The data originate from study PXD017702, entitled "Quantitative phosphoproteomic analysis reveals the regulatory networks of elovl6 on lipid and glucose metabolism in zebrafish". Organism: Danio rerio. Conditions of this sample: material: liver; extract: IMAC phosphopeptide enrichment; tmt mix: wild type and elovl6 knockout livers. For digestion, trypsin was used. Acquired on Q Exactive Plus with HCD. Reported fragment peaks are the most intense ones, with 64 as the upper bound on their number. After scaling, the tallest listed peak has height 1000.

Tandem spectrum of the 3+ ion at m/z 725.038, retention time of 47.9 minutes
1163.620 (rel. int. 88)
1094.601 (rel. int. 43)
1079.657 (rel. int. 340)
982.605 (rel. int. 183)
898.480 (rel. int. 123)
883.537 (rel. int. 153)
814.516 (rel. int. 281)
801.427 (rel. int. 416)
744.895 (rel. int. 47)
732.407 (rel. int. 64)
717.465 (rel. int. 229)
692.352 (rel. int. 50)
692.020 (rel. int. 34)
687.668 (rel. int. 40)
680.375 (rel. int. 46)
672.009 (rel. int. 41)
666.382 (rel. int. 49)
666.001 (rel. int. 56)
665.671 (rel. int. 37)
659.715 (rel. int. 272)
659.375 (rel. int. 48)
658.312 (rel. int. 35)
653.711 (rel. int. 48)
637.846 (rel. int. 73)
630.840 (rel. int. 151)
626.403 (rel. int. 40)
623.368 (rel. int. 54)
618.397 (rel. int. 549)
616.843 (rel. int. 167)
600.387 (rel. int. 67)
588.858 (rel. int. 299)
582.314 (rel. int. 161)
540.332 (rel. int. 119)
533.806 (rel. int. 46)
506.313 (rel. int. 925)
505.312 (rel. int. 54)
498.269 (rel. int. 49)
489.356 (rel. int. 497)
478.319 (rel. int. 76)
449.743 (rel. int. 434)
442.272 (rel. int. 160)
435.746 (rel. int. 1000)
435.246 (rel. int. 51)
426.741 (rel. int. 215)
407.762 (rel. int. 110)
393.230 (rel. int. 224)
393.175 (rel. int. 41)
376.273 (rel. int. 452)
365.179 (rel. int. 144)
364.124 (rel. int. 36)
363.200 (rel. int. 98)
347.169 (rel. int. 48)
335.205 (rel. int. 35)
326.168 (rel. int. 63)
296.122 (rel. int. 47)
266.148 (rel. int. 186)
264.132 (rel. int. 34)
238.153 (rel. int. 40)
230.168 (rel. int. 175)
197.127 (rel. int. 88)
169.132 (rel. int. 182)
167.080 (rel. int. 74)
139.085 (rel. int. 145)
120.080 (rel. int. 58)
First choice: (+229.16)-YIPES(+79.97)PPVS(+79.97)PVELK(+229.16) (99%)
Mods: a TMT 6/10/11-plex tag on the N-terminus, phosphorylation on S5, phosphorylation on S9 and a TMT 6/10/11-plex tag on K14
Calculated monoisotopic mass: 2172.0926 Da
Intensity explained: 58%
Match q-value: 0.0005
Species: Danio rerio
Peak annotations: 376.273: y1 +K(+229.16); 489.356: y2 +L; 618.397: y3 +E; 717.465: y4 +V; 814.516: y5 +P; 407.762: y5++; 637.846: y9++; 393.230: b1 +(+229.16)-Y; 506.313: b2 +I; 732.407: b4 +PE; 600.387: y3-H2O; 883.537: y6-H3PO4; 442.272: y6-H3PO4++; 982.605: y7-H3PO4; 1079.657: y8-H3PO4; 540.332: y8-H3PO4++; 588.858: y9-H3PO4++; 801.427: b5-H3PO4; 898.480: b6-H3PO4; 1094.601: b8-H3PO4; 478.319: a2; 169.132: int PV-CO; 197.127: int PV; 326.168: int PVE; 364.124: int PVS(+79.97); 230.168: intact tag